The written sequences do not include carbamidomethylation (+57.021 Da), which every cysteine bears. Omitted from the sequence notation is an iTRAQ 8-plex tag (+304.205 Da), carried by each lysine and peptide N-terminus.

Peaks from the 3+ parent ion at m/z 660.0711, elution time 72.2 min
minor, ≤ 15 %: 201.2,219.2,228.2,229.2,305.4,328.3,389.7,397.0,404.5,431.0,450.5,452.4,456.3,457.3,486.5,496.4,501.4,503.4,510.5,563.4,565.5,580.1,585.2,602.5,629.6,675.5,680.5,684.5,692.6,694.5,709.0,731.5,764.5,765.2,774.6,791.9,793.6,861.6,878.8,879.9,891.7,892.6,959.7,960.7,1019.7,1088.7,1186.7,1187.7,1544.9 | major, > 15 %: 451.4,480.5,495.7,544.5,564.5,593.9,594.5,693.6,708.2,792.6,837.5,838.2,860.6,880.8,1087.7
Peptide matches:
1) VVVEEVQVVELK (0.99)
Mods: only the fixed ones; Elemental formula: C76[13C]14H156N20[15N]2O26; Explained intensity: 73%; Bonds covered: 11 of 11; Observed mass: 1977.191 Da
Fragment annotation: y4++ = 397.0, b1 = 404.5, y1 = 451.4, y1 isotope = 452.4, b6++ = 480.5, y6-H2O++ = 501.4, b2 = 503.4, y6++ = 510.5, b7++ = 544.5, y2 = 564.5, y2 isotope = 565.5, b8++ = 593.9, b3 = 602.5, y3-H2O = 675.5, y3 = 693.6, y3 isotope = 694.5, b10++ = 708.2, b4 = 731.5, b11++ = 764.5, y4-H2O = 774.6, y4 = 792.6, y4 isotope = 793.6, b5 = 860.6, b5 isotope = 861.6, y5 = 891.7, y5 isotope = 892.6, b6 = 959.7, b6 isotope = 960.7, y6 = 1019.7, b7 = 1087.7, b7 isotope = 1088.7, b8 = 1186.7, b8 isotope = 1187.7

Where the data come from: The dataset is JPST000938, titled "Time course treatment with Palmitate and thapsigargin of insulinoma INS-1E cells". Species of origin: Rattus rattus. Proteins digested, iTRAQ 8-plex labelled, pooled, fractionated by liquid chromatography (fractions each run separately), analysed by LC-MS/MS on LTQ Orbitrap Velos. The sample: material: INS-1E insulinoma cells; strain: INS-1E. Digested with trypsin. Mass spectrometer: LTQ Orbitrap Velos. Fragmentation method: CID. Fragment masses are of low resolution, good to about 0.5 m/z.